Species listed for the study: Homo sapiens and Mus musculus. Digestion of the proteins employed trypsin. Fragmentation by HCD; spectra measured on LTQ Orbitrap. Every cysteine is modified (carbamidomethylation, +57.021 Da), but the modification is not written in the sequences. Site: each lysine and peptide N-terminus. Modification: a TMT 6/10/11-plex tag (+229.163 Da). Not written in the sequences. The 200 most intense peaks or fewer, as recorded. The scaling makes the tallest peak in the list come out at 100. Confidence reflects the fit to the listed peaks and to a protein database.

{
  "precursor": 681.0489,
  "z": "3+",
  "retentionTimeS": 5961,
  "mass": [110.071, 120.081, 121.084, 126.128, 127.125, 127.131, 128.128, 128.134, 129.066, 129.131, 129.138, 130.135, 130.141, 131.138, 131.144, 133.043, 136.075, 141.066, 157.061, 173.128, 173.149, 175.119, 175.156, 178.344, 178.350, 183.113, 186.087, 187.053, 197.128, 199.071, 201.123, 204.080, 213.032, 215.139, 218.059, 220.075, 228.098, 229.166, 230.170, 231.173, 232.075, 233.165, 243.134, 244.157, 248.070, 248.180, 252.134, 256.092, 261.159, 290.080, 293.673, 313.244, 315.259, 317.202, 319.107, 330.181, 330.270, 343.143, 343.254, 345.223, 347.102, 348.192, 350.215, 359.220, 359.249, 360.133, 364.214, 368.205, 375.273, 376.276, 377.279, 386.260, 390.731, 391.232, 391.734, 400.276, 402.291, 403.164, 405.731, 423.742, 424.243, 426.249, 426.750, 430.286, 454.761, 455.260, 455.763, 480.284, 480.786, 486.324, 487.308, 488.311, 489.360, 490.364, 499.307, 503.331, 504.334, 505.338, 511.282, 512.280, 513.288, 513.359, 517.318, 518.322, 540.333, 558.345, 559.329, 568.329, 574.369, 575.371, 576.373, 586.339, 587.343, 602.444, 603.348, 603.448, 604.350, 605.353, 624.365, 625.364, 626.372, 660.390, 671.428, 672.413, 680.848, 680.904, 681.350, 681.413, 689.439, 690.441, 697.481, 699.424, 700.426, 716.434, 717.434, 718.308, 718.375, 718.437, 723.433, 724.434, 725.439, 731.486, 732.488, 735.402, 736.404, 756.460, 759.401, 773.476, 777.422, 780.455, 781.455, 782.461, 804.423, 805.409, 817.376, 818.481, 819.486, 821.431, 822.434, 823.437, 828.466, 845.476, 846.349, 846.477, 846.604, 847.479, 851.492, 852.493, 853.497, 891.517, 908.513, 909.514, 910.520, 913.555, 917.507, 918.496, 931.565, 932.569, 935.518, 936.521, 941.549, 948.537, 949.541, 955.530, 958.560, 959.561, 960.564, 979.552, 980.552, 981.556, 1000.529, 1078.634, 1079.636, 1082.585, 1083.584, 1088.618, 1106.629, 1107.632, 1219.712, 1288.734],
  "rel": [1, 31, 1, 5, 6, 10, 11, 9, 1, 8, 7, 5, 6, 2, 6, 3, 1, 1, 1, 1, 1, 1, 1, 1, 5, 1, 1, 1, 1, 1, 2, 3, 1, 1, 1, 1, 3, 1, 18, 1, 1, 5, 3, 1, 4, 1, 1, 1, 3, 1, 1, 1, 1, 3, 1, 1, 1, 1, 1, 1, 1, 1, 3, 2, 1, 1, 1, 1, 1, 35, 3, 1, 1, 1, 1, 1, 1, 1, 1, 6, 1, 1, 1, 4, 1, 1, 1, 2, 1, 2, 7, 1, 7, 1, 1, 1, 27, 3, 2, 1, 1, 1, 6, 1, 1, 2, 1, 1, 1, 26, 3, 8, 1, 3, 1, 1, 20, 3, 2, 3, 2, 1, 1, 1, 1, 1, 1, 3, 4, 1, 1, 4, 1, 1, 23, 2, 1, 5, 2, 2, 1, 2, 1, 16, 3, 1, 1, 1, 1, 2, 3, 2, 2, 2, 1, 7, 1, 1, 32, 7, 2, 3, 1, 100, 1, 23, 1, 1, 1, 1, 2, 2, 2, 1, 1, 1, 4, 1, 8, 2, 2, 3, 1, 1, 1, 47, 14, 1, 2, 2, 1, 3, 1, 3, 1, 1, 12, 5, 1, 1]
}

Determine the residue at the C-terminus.
K (lysine).

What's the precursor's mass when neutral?
Evaluating 3 × (m/z − 1.00728) gives 2040.125 Da.

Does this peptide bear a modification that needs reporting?
No, there is none to report.

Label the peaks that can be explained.
y1 at 376.276; y2 at 504.334; y3 at 575.371; y4 at 735.402; y4 2+ at 368.205; y5 at 822.434; y6 at 935.518; y7 at 1082.585; b1 at 317.202; b2 at 430.286; b3 at 517.318; b4 at 604.350; b5 at 717.434; b6 at 846.477; b7 at 959.561; b8 at 1106.629; b9 at 1219.712; y1-NH3 at 359.249; y2-H2O at 486.324; y2-NH3 at 487.308; y2-NH3 2+ at 244.157; y3-NH3 at 558.345; y4-NH3 at 718.375; y5-H2O at 804.423; y5-NH3 at 805.409; y6-H2O at 917.507; y6-NH3 at 918.496; b3-H2O at 499.307; b4-H2O at 586.339; b5-H2O at 699.424; b6-H2O at 828.466; b7-H2O at 941.549; b8-H2O at 1088.618; b10-H2O at 1288.734; a2 at 402.291; a5 at 689.439; a6 at 818.481; a7 at 931.565; a8 at 1078.634; internal LS-CO at 173.128; internal LS-H2O at 183.113; internal LS at 201.123; internal CA-CO at 204.080; internal LE-CO at 215.139; internal SC-CO at 220.075; internal CA at 232.075; internal LF-CO at 233.165; internal LE at 243.134; internal SC at 248.070; internal LF at 261.159; internal SCA at 319.107; internal FLS-H2O at 330.181; internal FLS at 348.192; internal CAQ at 360.133; Imm-F at 120.081; Imm-C(cam) at 133.043; cleaved tag at 230.170; tag reporter at 126.128; tag reporter at 127.125; tag reporter at 127.131; tag reporter at 128.128; tag reporter at 128.134; tag reporter at 129.131; tag reporter at 129.138; tag reporter at 130.135; tag reporter at 130.141; tag reporter at 131.138; tag reporter at 131.144; Imm-F M+1 at 121.084; cleaved tag M+1 at 231.173; y1 M+1 at 377.279; y2-NH3 M+1 at 488.311; y2 M+1 at 505.338; b3 M+1 at 518.322; y3 M+1 at 576.373; b4-H2O M+1 at 587.343; b4 M+1 at 605.353; a5 M+1 at 690.441; b5-H2O M+1 at 700.426; b5 M+1 at 718.437; y4 M+1 at 736.404; a6 M+1 at 819.486; y5 M+1 at 823.437; b6 M+1 at 847.479; a7 M+1 at 932.569; y6 M+1 at 936.521; b7 M+1 at 960.564; a8 M+1 at 1079.636; y7 M+1 at 1083.584; b8 M+1 at 1107.632

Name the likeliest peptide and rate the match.
SLSSLELFLSCAQK
Assignment confidence: near certain

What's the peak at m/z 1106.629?
Peak at m/z 1106.629, assigned b8: the first 8 residues (SLSSLELF), charge 1+.

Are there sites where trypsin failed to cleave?
The peptide contains none.